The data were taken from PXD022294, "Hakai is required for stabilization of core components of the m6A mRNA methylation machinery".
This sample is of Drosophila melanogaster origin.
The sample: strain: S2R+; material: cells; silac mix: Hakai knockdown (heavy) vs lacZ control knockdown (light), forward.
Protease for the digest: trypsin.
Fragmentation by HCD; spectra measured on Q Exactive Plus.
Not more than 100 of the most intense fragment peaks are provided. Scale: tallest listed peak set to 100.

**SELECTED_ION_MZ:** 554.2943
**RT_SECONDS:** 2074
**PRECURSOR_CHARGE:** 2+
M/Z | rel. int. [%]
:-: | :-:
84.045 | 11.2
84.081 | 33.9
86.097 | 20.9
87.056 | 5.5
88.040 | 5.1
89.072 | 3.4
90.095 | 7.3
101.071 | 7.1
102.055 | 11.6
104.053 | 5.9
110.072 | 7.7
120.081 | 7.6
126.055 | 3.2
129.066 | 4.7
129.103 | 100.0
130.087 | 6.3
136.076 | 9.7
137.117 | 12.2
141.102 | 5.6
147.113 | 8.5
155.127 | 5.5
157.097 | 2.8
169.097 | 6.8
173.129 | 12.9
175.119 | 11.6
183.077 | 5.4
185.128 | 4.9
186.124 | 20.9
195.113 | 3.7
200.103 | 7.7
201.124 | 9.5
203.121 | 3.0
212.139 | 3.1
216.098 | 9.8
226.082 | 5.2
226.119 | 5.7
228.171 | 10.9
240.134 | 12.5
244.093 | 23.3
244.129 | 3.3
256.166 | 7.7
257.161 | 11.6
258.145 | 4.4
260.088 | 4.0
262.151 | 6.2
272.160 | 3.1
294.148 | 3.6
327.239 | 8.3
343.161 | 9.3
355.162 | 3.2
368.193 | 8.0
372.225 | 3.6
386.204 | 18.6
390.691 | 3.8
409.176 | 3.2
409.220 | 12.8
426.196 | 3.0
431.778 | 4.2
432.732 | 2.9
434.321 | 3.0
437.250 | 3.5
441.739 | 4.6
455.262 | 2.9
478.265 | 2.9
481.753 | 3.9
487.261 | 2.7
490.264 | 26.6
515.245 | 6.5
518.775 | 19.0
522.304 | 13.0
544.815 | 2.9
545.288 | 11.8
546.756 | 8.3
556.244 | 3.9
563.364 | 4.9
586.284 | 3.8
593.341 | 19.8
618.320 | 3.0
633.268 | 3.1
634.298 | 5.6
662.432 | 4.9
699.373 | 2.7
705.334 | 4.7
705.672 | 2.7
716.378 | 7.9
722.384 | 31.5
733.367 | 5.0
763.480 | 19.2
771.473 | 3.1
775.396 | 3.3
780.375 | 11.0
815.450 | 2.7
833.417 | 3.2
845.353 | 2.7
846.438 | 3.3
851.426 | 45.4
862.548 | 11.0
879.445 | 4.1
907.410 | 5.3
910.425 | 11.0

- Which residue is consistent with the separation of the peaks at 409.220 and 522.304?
  The distance between the peaks is 113.084, which fits the residue mass of leucine or isoleucine (L/I), 113.084.

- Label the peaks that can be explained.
  y7 = 851.426 | Imm-K-NH3 = 84.081 | y6 = 722.384 | y8^2 = 490.264 | Imm-L/I = 86.097 | y5 = 593.341 | y9^2 = 518.775 | b4 = 386.204 | y4 = 522.304 | y3 = 409.220 | b3-NH3 = 240.134 | parent-H2O^2 = 545.288 | b3 = 257.161 | Imm-E = 102.055 | y1 = 175.119 | Imm-E-H2O = 84.045 | b4-H2O = 368.193 | Imm-F = 120.081 | a2 = 101.071 | b5 = 515.245 | y2 = 262.151 | b2 = 129.066 | y8-NH3^2 = 481.753 | b6 = 586.284 | b8 = 846.438 | y7-H2O = 833.417 | b7 = 699.373

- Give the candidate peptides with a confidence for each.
  AGKEEAIFSR
Estimated probability: 99%
Close rivals: none close

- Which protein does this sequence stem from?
  LD40680p (CG8185, Q7K4H1), residues 496 to 505.

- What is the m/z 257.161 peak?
  The signal at m/z 257.161 corresponds to b3, namely the first 3 residues (AGK), charge 1+.